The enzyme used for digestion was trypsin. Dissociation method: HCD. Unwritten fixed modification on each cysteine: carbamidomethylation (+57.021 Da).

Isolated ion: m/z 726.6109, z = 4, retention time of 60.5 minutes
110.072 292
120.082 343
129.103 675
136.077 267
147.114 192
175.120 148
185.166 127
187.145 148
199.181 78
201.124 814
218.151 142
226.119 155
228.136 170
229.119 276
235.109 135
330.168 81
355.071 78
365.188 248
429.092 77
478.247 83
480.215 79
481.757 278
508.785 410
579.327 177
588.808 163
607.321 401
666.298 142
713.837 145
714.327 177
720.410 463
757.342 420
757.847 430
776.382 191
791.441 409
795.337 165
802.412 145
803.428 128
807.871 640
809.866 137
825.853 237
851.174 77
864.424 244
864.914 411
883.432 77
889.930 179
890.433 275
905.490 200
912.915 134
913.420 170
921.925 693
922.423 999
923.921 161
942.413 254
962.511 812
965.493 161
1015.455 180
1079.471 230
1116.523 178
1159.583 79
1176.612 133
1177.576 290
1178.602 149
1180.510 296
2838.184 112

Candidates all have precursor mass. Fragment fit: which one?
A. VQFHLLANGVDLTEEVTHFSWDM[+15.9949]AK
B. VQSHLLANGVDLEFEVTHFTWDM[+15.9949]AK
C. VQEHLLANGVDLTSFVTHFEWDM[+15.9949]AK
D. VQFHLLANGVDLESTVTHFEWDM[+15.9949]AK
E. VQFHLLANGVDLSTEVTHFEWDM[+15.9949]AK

C, VQEHLLANGVDLTSFVTHFEWDM[+15.9949]AK.

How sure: 0.99
Labelled peaks: immonium H 110.072; immonium F 120.082; y1-H2O 129.103; y1 147.114; y2-NH3 201.124; y2 218.151; b2 228.136; internal-DL 229.119; internal-SF 235.109; internal-DLT 330.168; y3 365.188; y4 480.215; b9 2+ 481.757; a5 579.327; b11 2+ 588.808; b5 607.321; y5 666.298; y11 2+ 713.837; b6 720.410; y12 2+ 757.342; y12 2+ iso1 757.847; b7 791.441; y6 795.337; y13 2+ 807.871; y14 2+ 864.424; y15-CH4SO 2+ 889.930; y15-CH4SO 2+ iso1 890.433; b8 905.490; y15-H2O 2+ 912.915; y15-NH3 2+ 913.420; y15 2+ 921.925; y15 2+ iso1 922.423; y7 942.413; b9 962.511; y8 1079.471; y9-CH4SO 1116.523; b11-NH3 1159.583; b11 1176.612; y9 1180.510